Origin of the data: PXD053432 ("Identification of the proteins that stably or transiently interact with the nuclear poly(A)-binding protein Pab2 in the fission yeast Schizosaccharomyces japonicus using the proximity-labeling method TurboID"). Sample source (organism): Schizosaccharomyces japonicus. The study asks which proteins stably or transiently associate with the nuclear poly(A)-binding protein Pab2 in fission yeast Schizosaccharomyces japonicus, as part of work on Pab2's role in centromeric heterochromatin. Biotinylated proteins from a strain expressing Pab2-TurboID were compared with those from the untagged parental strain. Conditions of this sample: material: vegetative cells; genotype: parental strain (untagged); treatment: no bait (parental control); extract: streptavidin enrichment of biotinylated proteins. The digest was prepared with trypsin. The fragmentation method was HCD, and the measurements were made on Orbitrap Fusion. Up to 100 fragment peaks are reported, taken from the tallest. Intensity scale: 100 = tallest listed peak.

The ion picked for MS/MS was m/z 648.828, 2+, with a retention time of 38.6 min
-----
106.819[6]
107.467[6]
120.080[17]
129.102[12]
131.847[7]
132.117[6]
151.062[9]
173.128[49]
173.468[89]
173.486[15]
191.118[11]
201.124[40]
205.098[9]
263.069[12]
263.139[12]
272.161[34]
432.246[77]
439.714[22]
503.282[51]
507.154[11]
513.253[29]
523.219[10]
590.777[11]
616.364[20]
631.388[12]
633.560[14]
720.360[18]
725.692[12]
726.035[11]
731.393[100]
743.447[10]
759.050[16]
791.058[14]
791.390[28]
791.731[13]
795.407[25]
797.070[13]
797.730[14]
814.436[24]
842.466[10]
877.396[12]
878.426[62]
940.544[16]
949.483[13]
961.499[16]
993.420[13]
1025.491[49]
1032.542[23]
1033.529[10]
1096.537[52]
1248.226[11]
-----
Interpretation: SLAFM[Oxidation]DIAPTSK, probability 99%
Chemical formula: C57H93N13O19S | Calculated monoisotopic mass: 1295.6431 Da | Intensity explained: 60% | Backbone bonds with an ion: 7 of 11 | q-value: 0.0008 | From protein: Adenosine 5'-monophosphoramidase (hnt1, B6K043) | Location: 24-35 | Organism: Schizosaccharomyces japonicus | Order not shown by the fragments: S1-L2, P9-K12
Labelled peaks:
731.393,y7
432.246,y4
878.426,y8
1096.537,y10
503.282,y5
1025.491,y9
173.128,a2
201.124,b2
272.161,b3
513.253,y9^2
814.436,y8-CH4SO
1032.542,y10-CH4SO
439.714,y8^2
616.364,y6
120.080,Imm-F
961.499,y9-CH4SO
263.069,int(M[Oxidation]D)
129.102,y1-H2O
523.219,int(FM[Oxidation]DI)